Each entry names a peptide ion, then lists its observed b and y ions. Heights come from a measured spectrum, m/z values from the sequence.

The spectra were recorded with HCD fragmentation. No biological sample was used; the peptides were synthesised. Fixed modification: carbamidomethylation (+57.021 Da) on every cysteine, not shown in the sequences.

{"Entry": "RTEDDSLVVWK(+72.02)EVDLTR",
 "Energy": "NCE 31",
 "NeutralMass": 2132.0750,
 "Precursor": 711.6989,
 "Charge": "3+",
 "peaks": [[916.437,100,"b8"],[817.369,96,"b7"],[732.389,82,"y6"],[175.119,80,"y1"],[1118.584,63,"y8"],[1015.505,48,"b9"],[932.505,46,"y7"],[502.226,39,"b4"],[389.251,35,"y3"],[504.278,34,"y4"],[704.285,32,"b6"],[1217.652,30,"y9"],[603.346,28,"y5"],[387.199,24,"b3"],[1201.585,22,"b10"],[559.796,20,"y8 2+"],[276.167,20,"y2"],[617.253,19,"b5"],[938.470,10,"y15 2+"],[302.177,10,"y5 2+"],[929.465,8,"b15 2+"],[458.722,6,"b8 2+"],[466.756,5,"y7 2+"],[409.188,5,"b7 2+"],[508.256,3,"b9 2+"],[873.949,2,"y14 2+"],[701.354,2,"b11 2+"],[352.646,2,"b6 2+"],[979.989,2,"b16 2+"],[1744.839,1,"b14"],[1530.743,1,"b12"]]}

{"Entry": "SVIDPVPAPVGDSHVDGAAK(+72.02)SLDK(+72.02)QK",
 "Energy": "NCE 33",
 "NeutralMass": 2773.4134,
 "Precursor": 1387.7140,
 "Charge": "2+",
 "peaks": [[1082.548,100,"y20 2+"],[998.503,75,"y18 2+"],[1189.642,47,"y10"],[790.430,41,"y6"],[475.287,41,"y3"],[187.108,39,"b2"],[1304.669,33,"y11"],[1180.608,31,"y22 2+"],[512.271,30,"b5"],[415.219,27,"b4"],[590.314,22,"y4"],[1061.584,16,"y8"],[1627.829,15,"y14"],[990.547,15,"y7"],[1540.797,14,"y13"],[1403.738,14,"y12"],[611.340,12,"b6"],[1034.021,10,"y19 2+"],[1995.998,10,"y18"]]}

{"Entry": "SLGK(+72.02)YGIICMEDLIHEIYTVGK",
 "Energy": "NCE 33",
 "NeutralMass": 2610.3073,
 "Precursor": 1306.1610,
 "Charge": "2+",
 "peaks": [[774.392,100,"y13 2+"],[258.145,94,"b3"],[201.123,92,"b2"],[946.499,52,"y8"],[567.314,40,"y5"],[147.113,40,"y1"],[458.261,35,"b4"],[204.134,28,"y2"],[791.430,28,"b7"],[1416.737,27,"y12"],[678.346,26,"b6"]]}

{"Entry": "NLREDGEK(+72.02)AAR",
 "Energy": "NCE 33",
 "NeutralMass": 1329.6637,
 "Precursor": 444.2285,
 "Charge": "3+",
 "peaks": [[317.193,100,"y3"],[517.309,57,"y4"],[246.156,35,"y2"],[175.119,34,"y1"],[552.276,28,"y9 2+"],[814.369,23,"b7"],[685.326,17,"b6"],[608.818,16,"y10 2+"],[628.305,16,"b5"],[259.158,15,"y4 2+"],[703.373,10,"y6"],[543.265,8,"b9 2+"],[646.352,6,"y5"],[384.235,3,"b3"],[947.443,3,"y8"],[228.134,3,"b2"],[818.400,2,"y7"],[513.278,2,"b4"],[1014.485,1,"b8"],[159.100,1,"y3 2+"]]}

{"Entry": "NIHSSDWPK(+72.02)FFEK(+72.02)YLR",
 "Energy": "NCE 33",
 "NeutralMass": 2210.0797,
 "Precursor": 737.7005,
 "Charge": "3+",
 "peaks": [[1074.562,100,"y7"],[927.493,75,"y6"],[840.363,48,"b7"],[780.425,41,"y5"],[654.284,40,"b6"],[651.382,27,"y4"],[1274.678,23,"y8"],[175.119,23,"y1"],[686.369,21,"y9 2+"],[451.266,19,"y3"],[365.193,15,"b3"],[1371.731,15,"y9"],[1137.532,12,"b9"],[288.203,9,"y2"],[452.225,6,"b4"],[937.416,6,"b8"],[539.257,3,"b5"],[228.134,3,"b2"],[464.250,3,"y6 2+"],[1284.601,3,"b10"],[420.685,1,"b7 2+"],[569.270,1,"b9 2+"],[469.212,1,"b8 2+"]]}

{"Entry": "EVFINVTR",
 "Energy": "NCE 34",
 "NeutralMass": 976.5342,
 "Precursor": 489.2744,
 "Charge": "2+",
 "peaks": [[489.271,100,"b4"],[489.278,100,"y4"],[175.119,5,"y1"],[376.187,5,"b3"],[229.118,2,"b2"]]}

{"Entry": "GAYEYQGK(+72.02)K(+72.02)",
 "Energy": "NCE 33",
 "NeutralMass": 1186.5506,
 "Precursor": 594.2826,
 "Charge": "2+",
 "peaks": [[767.393,100,"y5"],[896.436,54,"y6"],[604.330,45,"y4"],[292.129,16,"b3"],[421.172,7,"b4"],[384.200,2,"y5 2+"],[129.066,2,"b2"],[584.235,1,"b5"],[219.134,1,"y1"]]}

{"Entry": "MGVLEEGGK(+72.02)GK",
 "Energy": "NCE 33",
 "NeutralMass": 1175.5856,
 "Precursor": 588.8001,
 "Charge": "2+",
 "peaks": [[889.463,100,"y8"],[776.378,93,"y7"],[288.138,84,"b3"],[189.069,75,"b2"],[647.336,60,"y6"],[518.293,51,"y5"],[1045.552,35,"y10"],[204.134,30,"y2"],[147.113,20,"y1"],[461.272,10,"y4"],[404.250,9,"y3"],[988.531,8,"y9"],[401.222,4,"b4"],[445.235,3,"y8 2+"],[530.264,2,"b5"]]}

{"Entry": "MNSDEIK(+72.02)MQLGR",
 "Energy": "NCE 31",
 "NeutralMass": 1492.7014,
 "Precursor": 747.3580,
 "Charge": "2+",
 "peaks": [[804.440,100,"y6"],[604.324,68,"y5"],[1248.625,52,"y10"],[175.119,51,"y1"],[917.524,50,"y7"],[246.091,48,"b2"],[232.140,43,"y2"],[345.224,32,"y3"],[473.283,30,"y4"],[1046.566,20,"y8"],[1161.593,20,"y9"],[448.150,14,"b4"],[577.192,11,"b5"],[1362.668,10,"y11"],[581.300,7,"y9 2+"],[333.123,6,"b3"],[890.392,5,"b7"],[402.723,5,"y6 2+"],[459.265,4,"y7 2+"],[660.302,2,"b11 2+"]]}

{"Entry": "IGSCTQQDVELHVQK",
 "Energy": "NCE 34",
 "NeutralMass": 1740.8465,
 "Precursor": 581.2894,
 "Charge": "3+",
 "peaks": [[511.299,100,"y4"],[753.425,96,"y6"],[967.521,89,"y8"],[624.383,74,"y5"],[374.240,67,"y3"],[1095.579,66,"y9"],[171.113,60,"b2"],[852.494,55,"y7"],[258.145,51,"b3"],[275.171,48,"y2"],[147.113,43,"y1"],[1223.638,26,"y10"],[890.367,26,"b8"],[1324.686,25,"y11"],[814.888,25,"y14 2+"],[647.282,14,"b6"],[418.175,13,"b4"],[662.846,13,"y11 2+"],[742.862,12,"y12 2+"],[734.348,10,"b13 2+"],[426.751,10,"y7 2+"],[786.378,9,"y13 2+"],[312.695,9,"y5 2+"],[256.153,9,"y4 2+"],[1118.478,7,"b10"],[612.323,7,"y10 2+"],[484.264,6,"y8 2+"],[775.340,5,"b7"],[519.223,5,"b5"],[548.293,5,"y9 2+"],[684.814,4,"b12 2+"],[377.216,4,"y6 2+"]]}

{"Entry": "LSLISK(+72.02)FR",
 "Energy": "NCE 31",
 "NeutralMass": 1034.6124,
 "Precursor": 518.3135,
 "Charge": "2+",
 "peaks": [[609.336,100,"y4"],[722.420,72,"y5"],[201.123,44,"b2"],[922.536,39,"y7"],[835.504,36,"y6"],[175.119,34,"y1"],[314.207,18,"b3"],[522.303,10,"y3"],[322.187,10,"y2"],[427.292,2,"b4"],[714.440,1,"b6"],[361.713,1,"y5 2+"],[305.171,1,"y4 2+"],[514.324,1,"b5"]]}